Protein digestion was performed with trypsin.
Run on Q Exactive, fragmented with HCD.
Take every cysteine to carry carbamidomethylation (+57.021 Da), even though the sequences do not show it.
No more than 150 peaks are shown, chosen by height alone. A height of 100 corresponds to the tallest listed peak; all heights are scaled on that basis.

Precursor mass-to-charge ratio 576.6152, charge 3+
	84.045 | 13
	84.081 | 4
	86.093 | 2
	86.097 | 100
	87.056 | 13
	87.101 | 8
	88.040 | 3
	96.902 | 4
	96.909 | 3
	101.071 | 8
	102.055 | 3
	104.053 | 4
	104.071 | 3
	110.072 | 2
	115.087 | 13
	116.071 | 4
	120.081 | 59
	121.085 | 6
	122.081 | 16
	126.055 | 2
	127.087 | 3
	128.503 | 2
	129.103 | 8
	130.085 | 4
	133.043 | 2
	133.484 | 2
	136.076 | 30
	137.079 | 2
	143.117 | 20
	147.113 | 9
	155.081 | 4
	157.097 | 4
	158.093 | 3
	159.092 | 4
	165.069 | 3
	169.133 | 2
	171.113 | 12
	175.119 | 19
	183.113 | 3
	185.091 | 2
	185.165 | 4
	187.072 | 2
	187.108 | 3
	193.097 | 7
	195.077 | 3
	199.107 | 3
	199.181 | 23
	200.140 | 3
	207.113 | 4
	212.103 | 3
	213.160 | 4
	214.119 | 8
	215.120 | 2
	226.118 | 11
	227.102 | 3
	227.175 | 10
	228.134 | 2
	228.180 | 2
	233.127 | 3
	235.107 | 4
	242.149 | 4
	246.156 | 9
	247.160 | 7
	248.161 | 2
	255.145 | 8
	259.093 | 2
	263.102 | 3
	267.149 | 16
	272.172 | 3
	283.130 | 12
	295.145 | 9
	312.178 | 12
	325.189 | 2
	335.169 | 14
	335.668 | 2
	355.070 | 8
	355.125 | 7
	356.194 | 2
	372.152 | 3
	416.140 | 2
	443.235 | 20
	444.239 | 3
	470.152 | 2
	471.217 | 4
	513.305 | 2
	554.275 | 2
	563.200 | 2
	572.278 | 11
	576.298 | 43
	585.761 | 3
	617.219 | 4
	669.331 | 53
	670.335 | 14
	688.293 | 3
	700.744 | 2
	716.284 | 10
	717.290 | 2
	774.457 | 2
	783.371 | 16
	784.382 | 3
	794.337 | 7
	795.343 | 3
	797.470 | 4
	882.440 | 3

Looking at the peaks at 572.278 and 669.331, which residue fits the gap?
Spacing 97.053 -> proline (P), residue mass 97.053.

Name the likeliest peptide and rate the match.
FDDNAAVIVNPEGNPR
How sure: 0.99

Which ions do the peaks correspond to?
immonium E-H2O (84.045) | immonium L/I (86.097) | immonium N (87.056) | immonium L/I isotope (87.101) | immonium D (88.040) | immonium E (102.055) | immonium F (120.081) | immonium F isotope (121.085) | AV-CO internal (143.117) | y1-NH3 (158.093) | AV internal (171.113) | y1 (175.119) | VI-CO internal (185.165) | EG internal (187.072) | PE-CO internal (199.107) | NP internal (212.103) | VI internal (213.160) | VN internal (214.119) | VN internal isotope (215.120) | PE internal (227.102) | a2 (235.107) | AAV internal (242.149) | y2-NH3 (255.145) | b2 (263.102) | y2 (272.172) | y6 2+ (335.169) | y6 2+ isotope (335.668) | NAAV internal (356.194) | DNAA internal (372.152) | DDNA internal (416.140) | y4 (443.235) | y4 isotope (444.239) | y5 (572.278) | b6-NH3 (617.219) | y6 (669.331) | y6 isotope (670.335) | b7-NH3 (716.284) | b7-NH3 isotope (717.290) | y7 (783.371) | y8 (882.440)

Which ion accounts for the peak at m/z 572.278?
m/z 572.278 is assigned as y5, that is, the last 5 residues (EGNPR), charge 1+.

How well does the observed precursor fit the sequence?
Compared with the calculated m/z (576.6164), the error amounts to -2.1 ppm.

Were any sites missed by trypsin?
Missed cleavages: none.

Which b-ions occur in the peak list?
b2.